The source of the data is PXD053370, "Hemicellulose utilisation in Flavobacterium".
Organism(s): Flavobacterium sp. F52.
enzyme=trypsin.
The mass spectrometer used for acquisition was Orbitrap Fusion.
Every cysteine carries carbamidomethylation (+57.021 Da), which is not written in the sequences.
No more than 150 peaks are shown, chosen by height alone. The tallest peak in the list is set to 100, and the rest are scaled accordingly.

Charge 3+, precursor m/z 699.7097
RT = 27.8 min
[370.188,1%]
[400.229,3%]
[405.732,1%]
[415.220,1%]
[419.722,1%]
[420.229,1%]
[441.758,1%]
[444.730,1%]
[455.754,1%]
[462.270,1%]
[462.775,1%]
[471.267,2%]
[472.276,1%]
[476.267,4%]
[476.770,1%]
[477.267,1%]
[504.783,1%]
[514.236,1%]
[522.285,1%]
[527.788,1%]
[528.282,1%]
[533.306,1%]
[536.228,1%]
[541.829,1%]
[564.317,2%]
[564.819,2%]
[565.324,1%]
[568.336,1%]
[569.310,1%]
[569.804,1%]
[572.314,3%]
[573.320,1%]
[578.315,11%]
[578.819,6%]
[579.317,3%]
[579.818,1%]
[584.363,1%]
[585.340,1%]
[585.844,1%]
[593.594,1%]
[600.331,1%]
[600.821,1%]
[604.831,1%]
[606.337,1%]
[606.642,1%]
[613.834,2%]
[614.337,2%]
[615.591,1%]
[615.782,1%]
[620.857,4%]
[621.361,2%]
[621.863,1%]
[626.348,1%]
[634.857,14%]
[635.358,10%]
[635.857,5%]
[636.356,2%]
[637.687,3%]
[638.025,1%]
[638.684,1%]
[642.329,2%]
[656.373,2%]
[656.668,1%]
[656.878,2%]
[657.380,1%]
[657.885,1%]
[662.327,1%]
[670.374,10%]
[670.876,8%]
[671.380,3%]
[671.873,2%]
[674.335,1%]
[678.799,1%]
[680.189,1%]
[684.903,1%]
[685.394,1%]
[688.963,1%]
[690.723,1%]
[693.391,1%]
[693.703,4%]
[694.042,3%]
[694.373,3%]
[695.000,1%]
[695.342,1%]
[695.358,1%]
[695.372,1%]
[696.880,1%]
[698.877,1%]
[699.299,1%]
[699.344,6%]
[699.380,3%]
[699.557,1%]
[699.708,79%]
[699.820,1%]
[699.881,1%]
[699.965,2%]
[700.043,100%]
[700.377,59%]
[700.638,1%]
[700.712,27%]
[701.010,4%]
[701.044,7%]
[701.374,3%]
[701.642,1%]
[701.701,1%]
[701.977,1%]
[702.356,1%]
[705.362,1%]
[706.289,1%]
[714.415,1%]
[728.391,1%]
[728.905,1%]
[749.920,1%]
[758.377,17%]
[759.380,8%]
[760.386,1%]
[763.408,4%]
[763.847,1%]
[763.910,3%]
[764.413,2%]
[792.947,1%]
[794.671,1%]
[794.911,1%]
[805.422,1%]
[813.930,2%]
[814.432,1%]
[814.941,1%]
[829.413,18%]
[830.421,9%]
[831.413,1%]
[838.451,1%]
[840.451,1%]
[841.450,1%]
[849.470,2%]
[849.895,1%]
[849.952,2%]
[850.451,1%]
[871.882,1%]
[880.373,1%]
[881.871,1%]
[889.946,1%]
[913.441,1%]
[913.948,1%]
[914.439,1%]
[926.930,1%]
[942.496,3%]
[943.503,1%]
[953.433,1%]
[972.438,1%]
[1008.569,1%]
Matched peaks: 400.229 y4, 471.267 y5, 572.314 y6, 758.377 y8, 829.413 y9, 942.496 y10, 637.687 y19+++, 514.236 b5, 642.329 b6, 838.451 b8, 476.267 b9++, 504.783 b10++, 578.315 b11++, 634.857 b12++, 670.374 b13++, 763.408 b15++, 813.930 b16++, 569.310 b11-H2O++, 569.804 b11-NH3++, 626.348 b12-NH3++, 805.422 b16-NH3++, 840.451 b17-H2O++, 614.337 a6, 693.703 prec-H2O+++, 699.708 prec+++, 476.770 b9++ isotope, 477.267 b9++ 2nd isotope, 573.320 y6 isotope, 578.819 b11++ isotope, 579.317 b11++ 2nd isotope, 579.818 b11++ 3rd isotope, 635.358 b12++ isotope, 635.857 b12++ 2nd isotope, 636.356 b12++ 3rd isotope, 638.025 y19+++ isotope, 670.876 b13++ isotope, 671.380 b13++ 2nd isotope, 694.042 prec-H2O+++ isotope, 694.373 prec-H2O+++ 2nd isotope, 759.380 y8 isotope, 760.386 y8 2nd isotope, 763.910 b15++ isotope, 764.413 b15++ 2nd isotope, 814.432 b16++ isotope, 830.421 y9 isotope, 943.503 y10 isotope
Peptide matches:
1. ADGNRKPVIGFIAGETAPAGR (0.99)
Modifications: none
Chemical formula: C91H149N29O28
Monoisotopic mass: 2096.1127 Da
Backbone bonds with an ion: 12 of 20
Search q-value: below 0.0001
Protein: Succinate--CoA ligase [ADP-forming] subunit alpha (sucD, A0A444VYA6)
Location: 224-244
Order not fixed by the main ion series: A1-D2, G3-R5, P7-V8, G14-E15, P18-R21